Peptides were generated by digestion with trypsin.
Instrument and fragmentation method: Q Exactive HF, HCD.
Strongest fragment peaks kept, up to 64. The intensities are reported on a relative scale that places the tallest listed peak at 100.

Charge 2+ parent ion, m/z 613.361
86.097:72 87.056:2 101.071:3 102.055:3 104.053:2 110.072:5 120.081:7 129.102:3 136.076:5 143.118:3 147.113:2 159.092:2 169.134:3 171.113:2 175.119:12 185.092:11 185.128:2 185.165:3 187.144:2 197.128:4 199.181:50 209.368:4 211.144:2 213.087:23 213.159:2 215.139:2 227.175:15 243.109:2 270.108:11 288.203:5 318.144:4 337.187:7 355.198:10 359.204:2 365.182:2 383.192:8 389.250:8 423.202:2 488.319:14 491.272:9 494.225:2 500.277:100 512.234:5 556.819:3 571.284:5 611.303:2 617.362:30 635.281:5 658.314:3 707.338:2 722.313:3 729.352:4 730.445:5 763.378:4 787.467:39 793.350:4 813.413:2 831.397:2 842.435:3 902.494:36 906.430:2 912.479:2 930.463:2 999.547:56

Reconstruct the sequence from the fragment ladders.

The neutral mass is 1224.707 Da for the 2+ precursor at m/z 613.361.

y series from the C-terminal end, starting value H2O + H+ (19.018):
y1 175.119: +156.101 = R
y2 288.203: +113.084 = L/I
y3 389.250: +101.047 = T
y4 488.319: +99.069 = V
y5 617.362: +129.043 = E
y6 730.445: +113.083 = L/I
y7 787.467: +57.022 = G
y8 902.494: +115.027 = D
y9 999.547: +97.053 = P
From the final y ion to the whole peptide (MH+): 226.17 = tentatively L/I + L/I

Combined: <gap 226.17>PDGLEVTLR. These steps give only the mass of each gap. Mass does not tell L from I, so L stands for either.

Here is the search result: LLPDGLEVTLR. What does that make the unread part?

226.17: LL, 226.168 by calculation
The whole peptide comes to 1224.708 Da, against 1224.707 measured.

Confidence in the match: 99%
Fragment ions:
m/z 175.119: y1
m/z 288.203: y2
m/z 389.250: y3
m/z 488.319: y4
m/z 617.362: y5
m/z 730.445: y6
m/z 787.467: y7
m/z 902.494: y8
m/z 999.547: y9
m/z 500.277: y9++
m/z 556.819: y10++
m/z 227.175: b2
m/z 491.272: y9-H2O++
m/z 199.181: a2
m/z 143.118: GL-CO internal
m/z 171.113: GL internal
m/z 185.092: PD-CO internal
m/z 187.144: TL-CO internal
m/z 197.128: TL-H2O internal
m/z 211.144: LP internal
m/z 213.087: PD internal
m/z 215.139: TL internal
m/z 270.108: PDG internal
m/z 383.192: LPDG internal
m/z 512.234: PDGLE internal
m/z 611.303: PDGLEV internal
m/z 86.097: imm L/I
m/z 102.055: imm E
Another precursor seems to contribute: AGNLNFDVVIASPDTM[Oxidation]R (3+), giving b3 243.109, y3 423.202, y5 635.281, y6 722.313, y7 793.350, b8 831.397, y8 906.430, b9 930.463